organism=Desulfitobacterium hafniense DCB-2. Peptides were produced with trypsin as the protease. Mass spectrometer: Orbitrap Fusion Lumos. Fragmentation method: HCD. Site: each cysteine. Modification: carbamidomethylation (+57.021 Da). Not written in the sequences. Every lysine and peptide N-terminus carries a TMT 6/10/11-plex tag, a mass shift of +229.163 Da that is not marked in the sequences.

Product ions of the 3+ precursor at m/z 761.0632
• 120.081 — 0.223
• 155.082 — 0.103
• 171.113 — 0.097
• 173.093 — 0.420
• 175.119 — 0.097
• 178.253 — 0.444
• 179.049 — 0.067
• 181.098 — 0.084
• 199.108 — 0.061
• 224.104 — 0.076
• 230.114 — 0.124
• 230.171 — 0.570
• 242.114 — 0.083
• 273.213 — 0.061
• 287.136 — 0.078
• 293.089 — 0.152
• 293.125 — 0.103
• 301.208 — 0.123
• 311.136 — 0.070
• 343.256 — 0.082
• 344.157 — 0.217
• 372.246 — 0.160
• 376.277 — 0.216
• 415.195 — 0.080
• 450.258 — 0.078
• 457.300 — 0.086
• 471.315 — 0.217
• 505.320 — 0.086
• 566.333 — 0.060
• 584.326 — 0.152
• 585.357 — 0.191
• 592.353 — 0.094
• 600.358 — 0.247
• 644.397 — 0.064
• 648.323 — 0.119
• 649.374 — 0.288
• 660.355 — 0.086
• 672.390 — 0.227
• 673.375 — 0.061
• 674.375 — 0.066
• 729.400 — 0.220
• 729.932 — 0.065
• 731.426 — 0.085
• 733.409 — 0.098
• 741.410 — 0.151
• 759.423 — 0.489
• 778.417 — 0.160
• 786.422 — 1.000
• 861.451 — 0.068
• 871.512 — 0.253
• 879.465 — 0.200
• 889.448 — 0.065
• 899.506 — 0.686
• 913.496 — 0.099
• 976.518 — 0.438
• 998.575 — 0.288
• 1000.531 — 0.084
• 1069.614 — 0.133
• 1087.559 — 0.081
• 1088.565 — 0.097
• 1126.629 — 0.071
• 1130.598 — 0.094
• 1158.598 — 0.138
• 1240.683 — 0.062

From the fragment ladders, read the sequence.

Since the precursor at m/z 761.0632 has charge 3+, its neutral mass is 2280.168 Da.

The y series goes from the C-terminus, and its starting value is water plus a proton (19.018):
y1 376.277: +357.259 = K(+229.16)
y2 505.320: +129.043 = E
y3 592.353: +87.033 = S
y4 649.374: +57.021 = G
y5 778.417: +129.043 = E
y6 879.465: +101.048 = T
y7 976.518: +97.053 = P
Step from the final y ion to the whole peptide (MH+): 1304.66 = a stretch of undetermined residues

The b series goes from the N-terminus, and its starting value is a proton (1.007):
b1 343.256: +342.249 = L/I with the terminal +229.16
b2 457.300: +114.044 = N
b3 585.357: +128.057 = Q
b4 672.390: +87.033 = S
b5 759.423: +87.033 = S
b7 913.496: +154.073 = a gap (could be G + P, in either order)
b8 1000.531: +87.035 = S
b9 1087.559: +87.028 = S
b10 1158.598: +71.039 = A

Joining the ladders at b 1158.598 and y 976.518: 147.07 = F

Together the steps give LNQSS[gap 154.073]SSAFPTEGSEK, with each open stretch written as its mass. Read L as L or I.

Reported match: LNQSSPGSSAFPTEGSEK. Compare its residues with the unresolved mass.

- PG: calculated 154.074, observed 154.073
Its calculated mass is 2280.164 Da, and the precursor gives 2280.168.

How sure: very high
Identified fragments:
230.171  intact tag
759.423  b5
976.518  y7
649.374  y4
672.390  b4
120.081  imm F
376.277  y1
879.465  y6
585.357  b3
778.417  y5
741.410  b5-H2O
1158.598  b10
913.496  b7
1088.565  b9 M+1
592.353  y3
1130.598  a10
457.300  b2
505.320  y2
731.426  a5
1000.531  b8
242.114  int(SPG)
343.256  b1
1087.559  b9
224.104  int(SPG-H2O)
861.451  y6-H2O
644.397  a4